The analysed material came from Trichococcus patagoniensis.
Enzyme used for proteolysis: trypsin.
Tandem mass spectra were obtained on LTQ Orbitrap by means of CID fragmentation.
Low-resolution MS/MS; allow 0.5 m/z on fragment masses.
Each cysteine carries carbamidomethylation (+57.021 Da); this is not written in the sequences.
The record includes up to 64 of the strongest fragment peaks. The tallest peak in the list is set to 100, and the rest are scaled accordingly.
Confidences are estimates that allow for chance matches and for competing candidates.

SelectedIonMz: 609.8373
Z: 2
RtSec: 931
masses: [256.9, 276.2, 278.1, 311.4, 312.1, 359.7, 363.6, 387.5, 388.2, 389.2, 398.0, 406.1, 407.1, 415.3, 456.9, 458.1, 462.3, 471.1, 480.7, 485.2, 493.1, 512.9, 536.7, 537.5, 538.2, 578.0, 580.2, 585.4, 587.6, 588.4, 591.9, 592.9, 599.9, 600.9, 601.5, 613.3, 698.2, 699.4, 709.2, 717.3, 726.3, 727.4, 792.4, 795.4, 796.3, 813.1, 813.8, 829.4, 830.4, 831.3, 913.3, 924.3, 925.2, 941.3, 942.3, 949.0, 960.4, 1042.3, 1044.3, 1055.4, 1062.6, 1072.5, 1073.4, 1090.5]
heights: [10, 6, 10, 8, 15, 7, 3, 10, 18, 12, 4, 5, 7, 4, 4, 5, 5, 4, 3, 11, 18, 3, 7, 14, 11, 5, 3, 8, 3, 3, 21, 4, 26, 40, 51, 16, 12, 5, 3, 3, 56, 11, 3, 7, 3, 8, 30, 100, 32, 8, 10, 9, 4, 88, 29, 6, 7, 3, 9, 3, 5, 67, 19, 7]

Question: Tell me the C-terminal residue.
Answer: Lysine, K.

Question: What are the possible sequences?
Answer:
1) RISQQLSQMK (confidence 0.99)

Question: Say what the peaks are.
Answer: 941.3 (b8), 1072.5 (b9), 726.3 (b6), 600.9 (parent-H2O++), 942.3 (b8 isotope), 1073.4 (b9 isotope), 493.1 (y4), 613.3 (b5), 485.2 (b4), 727.4 (b6 isotope), 278.1 (y2), 795.4 (b7-H2O), 406.1 (y3), 1062.6 (y9), 1055.4 (b9-NH3), 717.3 (y6-NH3)

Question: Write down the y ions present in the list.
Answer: y2, y3, y4 and y9.

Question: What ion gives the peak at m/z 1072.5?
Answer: The peak at m/z 1072.5 comes from b9, that is, the first 9 residues (RISQQLSQM), charge 1+.

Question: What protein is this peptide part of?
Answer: Large ribosomal subunit protein bL35 (rpmI, A0A2T5IR04), residues 57 to 66.